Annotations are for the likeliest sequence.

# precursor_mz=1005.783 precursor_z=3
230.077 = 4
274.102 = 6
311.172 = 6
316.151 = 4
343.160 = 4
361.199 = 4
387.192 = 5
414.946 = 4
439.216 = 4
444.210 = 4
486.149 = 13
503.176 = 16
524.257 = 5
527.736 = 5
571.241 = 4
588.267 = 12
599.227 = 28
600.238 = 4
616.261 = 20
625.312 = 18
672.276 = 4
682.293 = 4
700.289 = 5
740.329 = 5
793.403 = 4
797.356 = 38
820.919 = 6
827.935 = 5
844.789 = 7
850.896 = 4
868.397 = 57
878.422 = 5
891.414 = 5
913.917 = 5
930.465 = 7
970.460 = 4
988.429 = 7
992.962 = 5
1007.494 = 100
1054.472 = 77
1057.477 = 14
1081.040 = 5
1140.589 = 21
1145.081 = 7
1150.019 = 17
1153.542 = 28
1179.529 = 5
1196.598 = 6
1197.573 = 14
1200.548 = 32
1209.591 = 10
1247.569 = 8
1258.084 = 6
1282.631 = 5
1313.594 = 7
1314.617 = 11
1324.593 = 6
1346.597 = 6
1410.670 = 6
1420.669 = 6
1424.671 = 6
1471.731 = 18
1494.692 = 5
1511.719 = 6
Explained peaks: 1054.47 is y8 | 868.40 is y7 | 797.36 is y6 | 1200.55 is y20²⁺ | 1153.54 is y9 | 599.23 is b6-NH3 | 616.26 is b6 | 625.31 is y4 | 1150.02 is y19²⁺ | 503.18 is b5 | 486.15 is b5-NH3 | 1410.67 is y12 | 1511.72 is y13 | 274.10 is b3 | 1494.69 is y13-NH3 | 524.26 is y3 | 700.29 is b7-NH3 | 740.33 is y5 | 527.74 is y8²⁺ | 230.08 is internal DN | 343.16 is internal DNI | 444.21 is internal DNIT | 361.20 is y2
Peptide: TGDDNITWENDDKTGSLVWAGDTYWR, probability 99%
Mods: none | Theoretical neutral mass: 3014.3319 Da | Explained intensity: 52% | Bond coverage: 14 of 25 | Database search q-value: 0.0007 | Protein match: LPS-assembly protein LptD (lptD, Q8XA13) | Location: 590-615 | Protein's organism: Escherichia coli

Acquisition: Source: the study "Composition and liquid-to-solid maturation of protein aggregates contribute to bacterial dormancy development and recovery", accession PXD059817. In terms of species, the sample is from Escherichia coli. The study examines how protein aggregation, especially of energy-related proteins, drives ATP depletion and dormancy in Escherichia coli, and how aggregates mature from liquid-like condensates to solid aggregates during the transition from persister to viable-but-nonculturable state. Insoluble protein aggregates were isolated from cultures and analysed by proteomics; only one run is deposited. Cleaved with trypsin. Which instrument? Q Exactive HF.